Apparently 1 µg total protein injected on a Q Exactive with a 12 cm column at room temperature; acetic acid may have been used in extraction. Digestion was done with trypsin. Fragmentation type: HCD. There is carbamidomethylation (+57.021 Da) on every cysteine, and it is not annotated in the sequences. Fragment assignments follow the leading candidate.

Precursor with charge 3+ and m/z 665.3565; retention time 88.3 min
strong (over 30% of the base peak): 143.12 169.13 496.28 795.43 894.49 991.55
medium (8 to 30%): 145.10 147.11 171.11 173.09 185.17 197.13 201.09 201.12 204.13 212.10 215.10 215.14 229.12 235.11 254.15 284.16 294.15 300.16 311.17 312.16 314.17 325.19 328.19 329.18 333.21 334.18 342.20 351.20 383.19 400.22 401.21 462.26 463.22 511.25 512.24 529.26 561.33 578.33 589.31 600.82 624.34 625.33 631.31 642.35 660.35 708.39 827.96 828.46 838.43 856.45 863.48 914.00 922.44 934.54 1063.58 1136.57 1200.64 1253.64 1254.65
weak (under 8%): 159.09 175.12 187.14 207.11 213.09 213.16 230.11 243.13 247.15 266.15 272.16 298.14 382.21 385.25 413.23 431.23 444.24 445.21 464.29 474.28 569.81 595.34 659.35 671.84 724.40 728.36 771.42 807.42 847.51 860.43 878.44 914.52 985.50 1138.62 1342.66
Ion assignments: 147.11 is y1+; 333.21 is y3+; 462.26 is y4+; 561.33 is y5+; 708.39 is y6+; 795.43 is y7+; 894.49 is y8+; 991.55 is y9+; 496.28 is y9++; 1138.62 is y10+; 569.81 is y10++; 1253.64 is y11+; 230.11 is b2+; 329.18 is b3+; 400.22 is b4+; 529.26 is b5+; 642.35 is b6+; 856.45 is b8+; 444.24 is y4-H2O+; 272.16 is y5-H2O++; 212.10 is b2-H2O+; 213.09 is b2-NH3+; 311.17 is b3-H2O+; 312.16 is b3-NH3+; 382.21 is b4-H2O+; 383.19 is b4-NH3+; 511.25 is b5-H2O+; 512.24 is b5-NH3+; 624.34 is b6-H2O+; 838.43 is b8-H2O+; 985.50 is b9-H2O+; 659.35 is precursor-H2O+++; 143.12 is int. VA-CO; 169.13 is int. PV-CO; 171.11 is int. VA; 173.09 is int. AE-CO; 185.17 is int. LV-CO; 197.13 is int. PV; 201.09 is int. AE; 201.12 is int. TV; 207.11 is int. SF-CO; 213.16 is int. LV; 215.10 is int. VD; 215.14 is int. EL-CO; 229.12 is int. VE; 235.11 is int. SF; 243.13 is int. EL; 247.15 is int. FV; 266.15 is int. PVS-H2O; 284.16 is int. PVS; 300.16 is int. VAE; 314.17 is int. AEL; 328.19 is int. LVD; 334.18 is int. VSF; 342.20 is int. ELV; 401.21 is int. TVAE; 431.23 is int. FPVS; 463.22 is int. SFVE
Shortlist:
1. QTVAELVDFPVSFVESVK (near certain)
Molecular formula: C92H144N20O29 | Calculated monoisotopic mass: 1993.0408 Da | Intensity explained: 71% | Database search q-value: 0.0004 | Specificity: one end was not made by the enzyme